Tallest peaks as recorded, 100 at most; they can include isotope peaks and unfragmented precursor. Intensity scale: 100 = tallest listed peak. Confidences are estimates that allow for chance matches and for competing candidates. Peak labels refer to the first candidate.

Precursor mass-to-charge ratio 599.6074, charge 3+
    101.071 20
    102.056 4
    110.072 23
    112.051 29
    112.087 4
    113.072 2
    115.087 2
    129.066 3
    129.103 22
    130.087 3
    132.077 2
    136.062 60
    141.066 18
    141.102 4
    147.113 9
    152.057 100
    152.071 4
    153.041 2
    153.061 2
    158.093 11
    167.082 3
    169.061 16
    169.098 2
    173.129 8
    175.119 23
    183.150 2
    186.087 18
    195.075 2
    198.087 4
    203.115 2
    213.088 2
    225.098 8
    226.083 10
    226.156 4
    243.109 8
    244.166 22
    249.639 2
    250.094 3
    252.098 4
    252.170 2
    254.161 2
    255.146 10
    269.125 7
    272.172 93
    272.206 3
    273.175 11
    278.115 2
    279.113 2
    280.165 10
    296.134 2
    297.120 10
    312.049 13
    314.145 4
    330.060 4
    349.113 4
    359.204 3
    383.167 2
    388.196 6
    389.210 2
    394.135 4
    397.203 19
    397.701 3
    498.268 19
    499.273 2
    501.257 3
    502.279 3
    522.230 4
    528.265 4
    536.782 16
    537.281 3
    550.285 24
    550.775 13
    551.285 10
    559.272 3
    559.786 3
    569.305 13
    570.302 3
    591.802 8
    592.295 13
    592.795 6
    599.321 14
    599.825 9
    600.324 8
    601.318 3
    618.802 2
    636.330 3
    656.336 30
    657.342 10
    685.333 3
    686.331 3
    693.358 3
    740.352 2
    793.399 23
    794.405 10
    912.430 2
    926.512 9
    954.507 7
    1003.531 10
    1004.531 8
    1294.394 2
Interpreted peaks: 175.12 y1 +R, 272.17 y2 +P, 498.27 y4 +PE, 249.64 y4++, 569.31 y5 +A, 656.34 y6 +S, 793.40 y7 +H, 397.20 y7++, 1003.53 y9 +PI, 502.28 y9++, 186.09 b2 +AN, 314.15 b3 +Q, 254.16 y2-H2O, 255.15 y2-NH3, 388.20 y7-H2O++, 536.78 y10-H3PO4++, 636.33 y12-H3PO4++, 693.36 y13-H3PO4++, 169.06 b2-NH3, 296.13 b3-H2O, 297.12 b3-NH3, 158.09 a2, 101.07 imm Q, 102.06 imm E, 110.07 imm H, 112.09 imm R-NH3, 273.18 y2 isotope, 397.70 y7++ isotope, 499.27 y4 isotope, 537.28 y10-H3PO4++ isotope, 657.34 y6 isotope, 794.41 y7 isotope, 1004.53 y9 isotope
First choice: ANQNAQS(+79.97)PIHSAPEPR (0.99)
Molecular formula: C71H114N25O28P
Error: +0.1 ppm
Share of listed intensity explained: 44%
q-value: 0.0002
Protein: Mucin-7 (NCU02952, Q7SHF2)
Order not shown by the fragments: A1-N2, N4-S7, P8-I9, P13-E14

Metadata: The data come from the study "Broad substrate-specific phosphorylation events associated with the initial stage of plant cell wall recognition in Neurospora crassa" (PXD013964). Sample origin: Neurospora crassa. Recorded for this sample: strain: FGSC 2489; genotype: wild type; medium: Vogel's salts, pre-grown on 2% sucrose; treatment: D-galacturonic acid + L-rhamnose; dose: 1 mM each; time: 2 minute; extract: IMAC phosphopeptide enrichment. Proteins were cut into peptides with trypsin. The instrument in this experiment was Q Exactive.